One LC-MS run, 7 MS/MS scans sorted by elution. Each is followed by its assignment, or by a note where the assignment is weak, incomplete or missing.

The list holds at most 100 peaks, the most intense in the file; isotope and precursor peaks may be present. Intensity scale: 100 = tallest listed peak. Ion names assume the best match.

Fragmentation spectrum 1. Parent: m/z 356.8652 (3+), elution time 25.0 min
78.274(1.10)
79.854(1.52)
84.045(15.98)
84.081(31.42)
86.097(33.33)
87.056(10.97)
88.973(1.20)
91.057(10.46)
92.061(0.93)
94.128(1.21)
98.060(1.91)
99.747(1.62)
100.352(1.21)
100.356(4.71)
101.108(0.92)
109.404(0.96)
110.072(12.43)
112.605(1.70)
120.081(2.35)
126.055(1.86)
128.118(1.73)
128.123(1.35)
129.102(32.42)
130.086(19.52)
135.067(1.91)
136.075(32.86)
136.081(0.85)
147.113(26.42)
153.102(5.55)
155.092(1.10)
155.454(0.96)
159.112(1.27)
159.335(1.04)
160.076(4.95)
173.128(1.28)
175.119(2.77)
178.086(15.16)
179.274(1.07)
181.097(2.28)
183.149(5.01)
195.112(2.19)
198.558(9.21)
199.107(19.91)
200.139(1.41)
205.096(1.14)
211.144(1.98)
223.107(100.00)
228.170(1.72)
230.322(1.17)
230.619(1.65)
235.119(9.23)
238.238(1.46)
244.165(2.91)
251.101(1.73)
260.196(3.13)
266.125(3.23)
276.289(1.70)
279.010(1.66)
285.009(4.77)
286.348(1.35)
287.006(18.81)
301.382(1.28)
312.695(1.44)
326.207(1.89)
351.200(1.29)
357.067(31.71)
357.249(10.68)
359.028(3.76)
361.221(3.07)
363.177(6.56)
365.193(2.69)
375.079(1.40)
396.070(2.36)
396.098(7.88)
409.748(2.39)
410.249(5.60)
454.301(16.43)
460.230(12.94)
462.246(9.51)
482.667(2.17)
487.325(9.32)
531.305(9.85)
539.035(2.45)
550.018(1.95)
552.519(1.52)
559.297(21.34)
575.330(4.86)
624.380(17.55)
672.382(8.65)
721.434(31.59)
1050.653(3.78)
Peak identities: 147.11 (y1 +K); 260.20 (y2 +I); 487.33 (y4 +QV); 244.17 (y4^2); 624.38 (y5 +H); 312.70 (y5^2); 721.43 (y6 +P); 361.22 (y6^2); 409.75 (y7^2 +P); 251.10 (b2 +SY); 129.10 (y1-18); 130.09 (y1-17); 223.11 (a2); 195.11 (internal PP); 235.12 (internal PH); 266.13 (internal HQ); 363.18 (internal PHQ); 365.19 (internal HQV); 460.23 (internal PPHQ); 462.25 (internal PHQV); 559.30 (internal PPHQV); 575.33 (internal PHQVI); 672.38 (internal PPHQVI); 84.05 (imm Q-17); 84.08 (imm K-17); 86.10 (imm L/I); 101.11 (imm K); 110.07 (imm H); 136.08 (imm Y)
Sequences that fit:
1. SYPPHQVIK (confident)
Modified residues: none
Share of listed intensity explained: 63%

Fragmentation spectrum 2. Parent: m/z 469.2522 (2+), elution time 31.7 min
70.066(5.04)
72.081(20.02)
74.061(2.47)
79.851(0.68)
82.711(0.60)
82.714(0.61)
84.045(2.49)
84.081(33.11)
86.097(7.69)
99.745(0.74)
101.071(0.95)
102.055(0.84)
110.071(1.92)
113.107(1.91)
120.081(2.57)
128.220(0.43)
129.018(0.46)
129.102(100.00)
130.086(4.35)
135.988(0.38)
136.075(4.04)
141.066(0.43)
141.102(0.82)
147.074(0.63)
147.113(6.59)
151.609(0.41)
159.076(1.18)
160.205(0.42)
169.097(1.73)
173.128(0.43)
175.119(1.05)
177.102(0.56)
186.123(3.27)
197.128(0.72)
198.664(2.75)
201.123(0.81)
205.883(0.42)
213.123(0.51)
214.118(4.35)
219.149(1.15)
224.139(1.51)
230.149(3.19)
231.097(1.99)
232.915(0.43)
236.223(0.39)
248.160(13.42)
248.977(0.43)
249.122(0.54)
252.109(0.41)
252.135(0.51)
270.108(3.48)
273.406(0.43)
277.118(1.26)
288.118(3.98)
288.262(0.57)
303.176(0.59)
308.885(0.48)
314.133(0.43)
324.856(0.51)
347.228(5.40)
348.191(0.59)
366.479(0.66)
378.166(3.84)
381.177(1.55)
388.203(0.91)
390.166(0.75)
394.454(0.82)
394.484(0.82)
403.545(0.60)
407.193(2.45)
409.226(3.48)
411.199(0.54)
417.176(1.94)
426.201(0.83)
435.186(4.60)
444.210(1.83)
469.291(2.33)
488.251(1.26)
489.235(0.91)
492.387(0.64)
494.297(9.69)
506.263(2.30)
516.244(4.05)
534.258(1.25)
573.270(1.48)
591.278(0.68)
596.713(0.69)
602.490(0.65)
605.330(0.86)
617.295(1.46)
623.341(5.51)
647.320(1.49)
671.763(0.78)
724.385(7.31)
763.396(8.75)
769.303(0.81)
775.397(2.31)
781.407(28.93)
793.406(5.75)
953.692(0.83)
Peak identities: 147.11 (y1 +K); 248.16 (y2 +T); 347.23 (y3 +V); 494.30 (y4 +F); 623.34 (y5 +E); 724.39 (y6 +T); 781.41 (y7 +G); 214.12 (b2 +(cam)-VG); 444.21 (b4 +TE); 591.28 (b5 +F); 130.09 (y1-17); 230.15 (y2-18); 605.33 (y5-18); 763.40 (y7-18); 426.20 (b4-18); 573.27 (b5-18); 129.10 (a1); 186.12 (a2); 141.07 (internal GT-18); 159.08 (internal GT); 173.13 (internal VT-28); 201.12 (internal VT); 231.10 (internal TE); 249.12 (internal EF-28); 270.11 (internal GTE-18); 277.12 (internal EF); 288.12 (internal GTE); 348.19 (internal FVT); 378.17 (internal TEF); 435.19 (internal GTEF); 72.08 (imm V); 74.06 (imm T); 84.05 (imm E-18); 84.08 (imm K-17); 102.06 (imm E); 120.08 (imm F)
Sequences that fit:
1. (cam)-VGTEFVTK (fairly confident)
Modified residues: carbamidomethylation on the N-terminus
Share of listed intensity explained: 77%

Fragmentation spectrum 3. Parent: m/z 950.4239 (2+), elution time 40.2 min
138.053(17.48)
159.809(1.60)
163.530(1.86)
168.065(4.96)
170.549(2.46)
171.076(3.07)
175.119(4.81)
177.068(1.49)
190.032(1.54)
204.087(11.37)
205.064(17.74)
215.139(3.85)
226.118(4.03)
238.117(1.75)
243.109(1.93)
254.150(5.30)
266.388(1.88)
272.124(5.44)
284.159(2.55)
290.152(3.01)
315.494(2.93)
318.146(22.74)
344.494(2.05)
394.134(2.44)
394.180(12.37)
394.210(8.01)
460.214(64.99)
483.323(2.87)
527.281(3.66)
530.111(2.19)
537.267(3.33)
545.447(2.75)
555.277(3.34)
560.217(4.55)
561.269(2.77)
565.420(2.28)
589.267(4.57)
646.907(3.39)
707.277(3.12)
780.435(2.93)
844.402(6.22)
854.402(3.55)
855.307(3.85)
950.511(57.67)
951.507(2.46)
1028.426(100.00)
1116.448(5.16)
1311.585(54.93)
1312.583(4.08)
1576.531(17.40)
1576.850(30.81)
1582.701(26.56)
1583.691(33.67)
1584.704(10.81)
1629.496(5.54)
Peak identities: 175.12 (y1 +R); 460.21 (y4 +P(ox)GD); 1028.43 (y10); 1311.59 (y13 +P(ox)GI); 1582.70 (y16 +P(ox)GT); 205.06 (b2 +M(ox)G); 318.15 (b3 +L); 589.27 (b6 +P(ox)GT); 254.15 (b3-64); 854.40 (b9-18); 177.07 (a2); 290.15 (a3); 561.27 (a6); 171.08 (internal P(ox)G); 272.12 (internal P(ox)GT); 284.16 (internal GLP(ox)); 555.28 (internal P(ox)GTP(ox)GI); 1312.58 (y13 isotope); 1583.69 (y16 isotope); 1584.70 (y16 2nd isotope)
Sequences that fit:
1. M(ox)GLP(ox)GTP(ox)GIP(ox)GPEGDP(ox)GDR (doubtful)

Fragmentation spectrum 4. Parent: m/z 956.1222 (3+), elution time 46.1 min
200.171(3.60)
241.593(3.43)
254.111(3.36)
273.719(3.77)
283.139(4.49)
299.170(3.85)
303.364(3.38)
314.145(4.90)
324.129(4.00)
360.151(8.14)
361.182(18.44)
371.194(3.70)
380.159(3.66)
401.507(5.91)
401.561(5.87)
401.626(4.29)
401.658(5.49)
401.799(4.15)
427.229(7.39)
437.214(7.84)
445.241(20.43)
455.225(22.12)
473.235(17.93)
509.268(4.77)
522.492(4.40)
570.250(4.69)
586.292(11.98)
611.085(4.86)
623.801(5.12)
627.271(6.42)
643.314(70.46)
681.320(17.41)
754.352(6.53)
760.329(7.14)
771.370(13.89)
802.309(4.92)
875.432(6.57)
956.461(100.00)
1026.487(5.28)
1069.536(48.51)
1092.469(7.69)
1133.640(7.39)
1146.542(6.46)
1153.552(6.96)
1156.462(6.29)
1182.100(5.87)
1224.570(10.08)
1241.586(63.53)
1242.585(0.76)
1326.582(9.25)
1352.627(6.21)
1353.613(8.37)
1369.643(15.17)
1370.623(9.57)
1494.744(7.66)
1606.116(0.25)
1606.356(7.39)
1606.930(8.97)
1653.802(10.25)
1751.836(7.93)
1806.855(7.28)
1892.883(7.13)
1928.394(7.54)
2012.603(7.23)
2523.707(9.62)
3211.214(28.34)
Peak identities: 361.18 (y3 +GER); 771.37 (y7); 1069.54 (y10 +IGQ); 1241.59 (y12 +GD); 1369.64 (y13 +Q); 875.43 (y17^2); 1806.86 (y18 +G); 360.15 (b5); 473.24 (b6 +I); 754.35 (y7-17); 1224.57 (y12-17); 1352.63 (y13-17); 455.23 (b6-18); 1892.88 (b22-18); 445.24 (a6); 283.14 (internal QGP); 299.17 (internal GLQ); 314.15 (internal GQQ); 371.19 (internal SGIP(ox)); 427.23 (internal IGQQ); 509.27 (internal PP(ox)GLQ); 1242.59 (y12 isotope)
Sequences that fit:
1. AGSSGIP(ox)GTTGASGPP(ox)GLQGDIGQQGPQGER (doubtful)

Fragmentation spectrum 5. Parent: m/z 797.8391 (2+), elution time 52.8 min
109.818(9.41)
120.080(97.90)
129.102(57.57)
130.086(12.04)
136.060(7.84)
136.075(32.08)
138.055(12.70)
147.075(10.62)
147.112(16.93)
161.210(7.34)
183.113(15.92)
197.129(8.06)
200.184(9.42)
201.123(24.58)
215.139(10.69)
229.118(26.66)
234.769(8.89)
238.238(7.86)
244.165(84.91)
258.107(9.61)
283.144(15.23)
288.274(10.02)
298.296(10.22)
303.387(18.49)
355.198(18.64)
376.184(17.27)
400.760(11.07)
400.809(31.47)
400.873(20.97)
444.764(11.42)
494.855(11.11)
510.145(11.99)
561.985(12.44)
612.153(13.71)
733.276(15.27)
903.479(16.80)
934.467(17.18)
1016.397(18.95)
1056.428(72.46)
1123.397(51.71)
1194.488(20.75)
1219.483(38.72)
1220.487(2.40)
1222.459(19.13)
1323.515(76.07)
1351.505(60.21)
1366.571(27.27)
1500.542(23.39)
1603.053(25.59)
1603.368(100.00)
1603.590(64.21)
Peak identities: 147.11 (y1 +K); 244.17 (y2 +P); 1056.43 (y9); 1219.48 (y10 +Y); 1366.57 (y11 +F); 229.12 (b2 +LD); 376.18 (b3 +F); 733.28 (b6 +YGD(na)); 1222.46 (b10); 1351.51 (b11 +E); 129.10 (y1-18); 130.09 (y1-17); 355.20 (y3-18); 201.12 (a2); 1323.52 (a11); 120.08 (imm F); 136.08 (imm Y); 1220.49 (y10 isotope)
Sequences that fit:
1. LDFYGDVC(cam)TEEPK and a sodium ion in place of a proton (+21.982 Da), position not fixed by the fragments (fairly confident)

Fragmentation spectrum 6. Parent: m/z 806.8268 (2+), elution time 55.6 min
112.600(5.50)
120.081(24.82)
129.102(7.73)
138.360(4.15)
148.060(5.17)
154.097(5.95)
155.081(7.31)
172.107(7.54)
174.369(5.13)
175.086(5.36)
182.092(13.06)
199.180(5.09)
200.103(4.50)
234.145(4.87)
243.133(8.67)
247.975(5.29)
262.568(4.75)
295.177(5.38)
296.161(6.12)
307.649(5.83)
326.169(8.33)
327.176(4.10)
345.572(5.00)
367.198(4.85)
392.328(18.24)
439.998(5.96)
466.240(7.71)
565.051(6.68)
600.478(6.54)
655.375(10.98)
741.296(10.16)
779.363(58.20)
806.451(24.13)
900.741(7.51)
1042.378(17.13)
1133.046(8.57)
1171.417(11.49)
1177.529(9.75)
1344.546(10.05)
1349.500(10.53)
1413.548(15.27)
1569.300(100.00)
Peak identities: 741.30 (y6); 1042.38 (y9 +ADD); 1171.42 (y10 +E); 1413.55 (y12 +LE); 200.10 (b2 +QA); 1344.55 (b12); 182.09 (b2-18); 295.18 (b3-18); 296.16 (b3-17); 172.11 (a2)
Sequences that fit:
1. QALEEADDLDDEVE plus a sodium ion in place of a proton (+21.982 Da), site not determined (tentative)

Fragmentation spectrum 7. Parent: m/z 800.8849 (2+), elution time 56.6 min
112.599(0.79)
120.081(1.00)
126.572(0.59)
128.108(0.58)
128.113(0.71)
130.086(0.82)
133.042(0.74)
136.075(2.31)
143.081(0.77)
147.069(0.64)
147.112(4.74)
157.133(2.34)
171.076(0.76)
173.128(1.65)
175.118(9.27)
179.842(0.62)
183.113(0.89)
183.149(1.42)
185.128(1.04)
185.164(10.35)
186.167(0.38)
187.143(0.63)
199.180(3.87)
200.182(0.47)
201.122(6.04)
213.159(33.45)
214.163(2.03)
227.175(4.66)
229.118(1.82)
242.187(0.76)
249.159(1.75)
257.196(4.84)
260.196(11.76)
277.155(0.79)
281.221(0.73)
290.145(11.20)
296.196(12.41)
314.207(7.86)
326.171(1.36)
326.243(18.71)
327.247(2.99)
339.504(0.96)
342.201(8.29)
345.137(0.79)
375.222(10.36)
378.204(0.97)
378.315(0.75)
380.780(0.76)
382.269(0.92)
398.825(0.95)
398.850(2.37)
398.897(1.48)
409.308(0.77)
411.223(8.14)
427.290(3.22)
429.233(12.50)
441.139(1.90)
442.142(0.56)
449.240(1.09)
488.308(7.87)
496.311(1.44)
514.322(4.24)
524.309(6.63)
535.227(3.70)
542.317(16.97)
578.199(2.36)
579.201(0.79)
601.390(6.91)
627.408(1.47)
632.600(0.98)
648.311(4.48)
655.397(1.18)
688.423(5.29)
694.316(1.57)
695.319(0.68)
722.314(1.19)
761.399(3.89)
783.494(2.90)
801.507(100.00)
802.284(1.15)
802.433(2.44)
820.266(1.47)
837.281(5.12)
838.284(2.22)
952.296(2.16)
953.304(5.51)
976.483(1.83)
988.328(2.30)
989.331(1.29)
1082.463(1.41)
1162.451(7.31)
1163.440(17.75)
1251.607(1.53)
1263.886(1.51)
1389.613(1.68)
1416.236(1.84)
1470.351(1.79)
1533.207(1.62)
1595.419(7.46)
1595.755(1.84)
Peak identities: 175.12 (y1 +R); 290.15 (y2 +D); 441.14 (y3 +C(triox)); 578.20 (y4 +H); 837.28 (y7 +GSD); 952.30 (y8 +D); 213.16 (b2 +VI); 326.24 (b3 +L); 185.16 (a2); 326.17 (internal PID); 186.17 (a2 isotope); 214.16 (b2 isotope); 327.25 (b3 isotope); 442.14 (y3 isotope); 579.20 (y4 isotope); 838.28 (y7 isotope)
Sequences that fit:
1. VILIPIDGSDHC(triox)DR (fairly confident)
Modified residues: trioxidation on C12
Share of listed intensity explained: 22%

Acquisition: The sample was sourced from Schistosoma mansoni. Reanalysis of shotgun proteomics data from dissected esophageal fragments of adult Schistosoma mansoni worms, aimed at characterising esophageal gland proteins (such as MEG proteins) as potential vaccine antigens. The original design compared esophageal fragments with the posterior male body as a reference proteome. The enzyme used for digestion was trypsin. Acquisition instrument: Q Exactive HF.